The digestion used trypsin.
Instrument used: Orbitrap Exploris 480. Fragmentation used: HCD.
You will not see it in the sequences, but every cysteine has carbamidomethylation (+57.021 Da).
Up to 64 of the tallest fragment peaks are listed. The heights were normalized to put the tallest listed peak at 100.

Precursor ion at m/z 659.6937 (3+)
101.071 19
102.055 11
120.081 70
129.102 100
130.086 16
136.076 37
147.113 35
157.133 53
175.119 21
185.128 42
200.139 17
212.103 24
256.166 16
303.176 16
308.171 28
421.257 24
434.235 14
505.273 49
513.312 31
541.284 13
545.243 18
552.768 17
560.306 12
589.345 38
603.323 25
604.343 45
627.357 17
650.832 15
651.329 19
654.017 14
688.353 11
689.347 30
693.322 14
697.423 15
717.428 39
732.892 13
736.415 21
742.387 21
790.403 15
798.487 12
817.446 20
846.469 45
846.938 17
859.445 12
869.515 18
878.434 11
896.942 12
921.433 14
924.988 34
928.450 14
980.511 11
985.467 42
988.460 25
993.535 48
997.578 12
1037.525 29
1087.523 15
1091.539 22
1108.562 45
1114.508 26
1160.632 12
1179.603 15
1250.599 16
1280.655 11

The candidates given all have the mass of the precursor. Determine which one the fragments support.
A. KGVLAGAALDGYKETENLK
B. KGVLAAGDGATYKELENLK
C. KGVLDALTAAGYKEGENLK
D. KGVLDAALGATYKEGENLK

Choice C, KGVLDALTAAGYKEGENLK.

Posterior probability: 99%
Identified fragments:
102.055	imm(E)
129.102	y1-H2O
130.086	y1-NH3
136.076	imm(Y)
147.113	y1
513.312	b5
560.306	y5
654.017	prec-NH3+++
688.353	y13-H2O++
689.347	y6
697.423	b7
732.892	y14++
790.403	y15++
798.487	b8
817.446	y7
846.938	y16++
859.445	b17++
869.515	b9
924.988	y18++
980.511	y8
997.578	b11
1037.525	y9
1091.539	y10-NH3
1108.562	y10
1160.632	b12
1179.603	y11
1280.655	y12
Likely also present: GHIIPAFQEGGEDNPLGAR (3+), giving y1 175.119, y3 303.176, b3 308.171, b4 421.257, b6 589.345, y6 627.357, b7 736.415, y7 742.387, y9 928.450, y10 985.467, y11 1114.508